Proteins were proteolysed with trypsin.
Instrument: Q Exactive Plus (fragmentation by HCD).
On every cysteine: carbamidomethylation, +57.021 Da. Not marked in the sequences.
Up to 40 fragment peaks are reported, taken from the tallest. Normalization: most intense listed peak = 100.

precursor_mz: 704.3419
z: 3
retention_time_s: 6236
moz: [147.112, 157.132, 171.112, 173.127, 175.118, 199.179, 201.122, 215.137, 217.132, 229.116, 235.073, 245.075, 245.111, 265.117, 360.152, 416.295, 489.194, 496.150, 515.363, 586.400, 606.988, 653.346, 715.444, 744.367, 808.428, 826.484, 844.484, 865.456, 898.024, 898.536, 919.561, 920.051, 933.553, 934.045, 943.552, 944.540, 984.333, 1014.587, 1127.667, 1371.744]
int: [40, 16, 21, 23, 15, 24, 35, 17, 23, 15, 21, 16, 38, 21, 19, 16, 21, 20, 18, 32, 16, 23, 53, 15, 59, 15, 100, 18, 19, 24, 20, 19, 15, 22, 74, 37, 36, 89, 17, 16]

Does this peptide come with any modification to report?
Yes. Present: oxidation on M1 and oxidation on M3.

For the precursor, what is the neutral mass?
2110.004 Da, the result of (m/z minus 1.00728) times 3.

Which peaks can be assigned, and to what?
147.112: y1 +K
416.295: y3 +RL
515.363: y4 +V
586.400: y5 +A
715.444: y6 +E
844.484: y7 +E
943.552: y8 +V
1014.587: y9 +A
1127.667: y10 +I
1371.744: y12 +DE
808.428: y14++ +PF
865.456: y15++ +N
235.073: b2 +M[Oxidation]S
496.150: b4 +M[Oxidation]N
984.333: b8
171.112: int AV
201.122: int VE-CO
229.116: int VE
245.075: int DE
360.152: int PFD
489.194: int PFDE

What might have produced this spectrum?
M[Oxidation]SM[Oxidation]NPFDEIAVEEAVRLK
Estimated probability: 99%
Alternative assignments: none close